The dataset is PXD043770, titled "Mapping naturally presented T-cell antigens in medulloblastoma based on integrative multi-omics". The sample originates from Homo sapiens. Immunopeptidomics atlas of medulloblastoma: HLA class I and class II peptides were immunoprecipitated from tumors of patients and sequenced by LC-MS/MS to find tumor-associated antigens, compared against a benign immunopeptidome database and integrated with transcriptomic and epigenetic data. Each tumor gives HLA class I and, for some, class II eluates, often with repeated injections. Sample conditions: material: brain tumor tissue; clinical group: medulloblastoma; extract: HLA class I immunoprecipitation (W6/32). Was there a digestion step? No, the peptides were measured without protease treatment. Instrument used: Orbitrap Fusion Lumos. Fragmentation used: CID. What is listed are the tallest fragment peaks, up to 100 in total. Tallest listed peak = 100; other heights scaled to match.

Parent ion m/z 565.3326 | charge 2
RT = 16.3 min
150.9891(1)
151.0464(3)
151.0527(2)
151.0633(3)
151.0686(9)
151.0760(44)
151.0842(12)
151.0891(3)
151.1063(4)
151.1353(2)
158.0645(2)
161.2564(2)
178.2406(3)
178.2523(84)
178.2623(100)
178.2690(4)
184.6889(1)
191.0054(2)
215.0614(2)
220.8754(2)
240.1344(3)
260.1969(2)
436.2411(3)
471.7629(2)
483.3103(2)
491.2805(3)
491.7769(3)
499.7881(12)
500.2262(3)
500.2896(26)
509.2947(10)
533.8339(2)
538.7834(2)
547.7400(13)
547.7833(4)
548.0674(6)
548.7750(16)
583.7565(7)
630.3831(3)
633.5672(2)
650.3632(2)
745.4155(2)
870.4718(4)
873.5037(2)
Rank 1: KQKDLQEKI
Estimated probability: 90%
PTMs: none | Precursor error: +0.3 ppm | Matched intensity: 14% | Backbone bonds with an ion: 5 of 8 | Protein: Phosducin-like protein (PDCL, Q13371) | Protein's organism: Homo sapiens | Stretches of unproven order: K1-Q2, L5-E7
Ions assigned: 500.29 [b4+], 499.79 [b8++], 870.47 [b7+], 240.13 [b2-NH3+], 630.38 [y5+], 491.28 [b8-NH3++], 745.42 [y6+], 873.50 [y7+], 260.20 [y2+]